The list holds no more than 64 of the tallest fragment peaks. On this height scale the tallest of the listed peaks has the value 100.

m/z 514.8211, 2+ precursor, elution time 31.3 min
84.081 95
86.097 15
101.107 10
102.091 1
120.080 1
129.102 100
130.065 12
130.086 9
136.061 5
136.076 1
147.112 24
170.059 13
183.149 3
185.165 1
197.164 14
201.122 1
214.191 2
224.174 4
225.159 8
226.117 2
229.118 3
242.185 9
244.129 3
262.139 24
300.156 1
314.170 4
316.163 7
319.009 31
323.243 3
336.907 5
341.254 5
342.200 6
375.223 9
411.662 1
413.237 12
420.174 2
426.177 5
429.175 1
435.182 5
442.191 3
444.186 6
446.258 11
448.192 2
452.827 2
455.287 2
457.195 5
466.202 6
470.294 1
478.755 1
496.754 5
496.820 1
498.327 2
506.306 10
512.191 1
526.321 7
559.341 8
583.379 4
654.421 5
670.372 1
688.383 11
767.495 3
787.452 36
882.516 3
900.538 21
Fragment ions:
ion	m/z
K-NH3 immonium	84.081
L/I immonium	86.097
a1	101.107
y1-H2O	129.102
y1-NH3	130.086
y1	147.112
a2	214.191
b2-H2O	224.174
b2-NH3	225.159
b2	242.185
y2-H2O	244.129
y2	262.139
internal AID	300.156
internal EIA	314.170
b3-H2O	323.243
b3	341.254
internal LVE	342.200
y3	375.223
internal VEIA	413.237
y4	446.258
internal LVEI	455.287
b4	470.294
precursor-NH3(2+)	506.306
y5	559.341
b5	583.379
b6	654.421
y6-H2O	670.372
y6	688.383
b7	767.495
y7	787.452
b8	882.516
y8	900.538
Best candidate: KLVEIAIDK
Confidence: 99%
Formula: C47H85N11O14; Calculated mass: 1027.6277 Da; Precursor mass error: -0.1 ppm; Explained intensity: 75%

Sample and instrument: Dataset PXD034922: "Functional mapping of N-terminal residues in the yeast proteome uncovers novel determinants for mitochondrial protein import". Biological source: Saccharomyces cerevisiae. The sample: strain: BY4741; material: cells; genotype: MAK3-protein A tagged; treatment: bait Mak3p (NatC); extract: IgG affinity purification of translating ribosomes (sel-TRAP). Proteolysis: trypsin. Peptides were fragmented with HCD and the spectra were recorded on Q Exactive.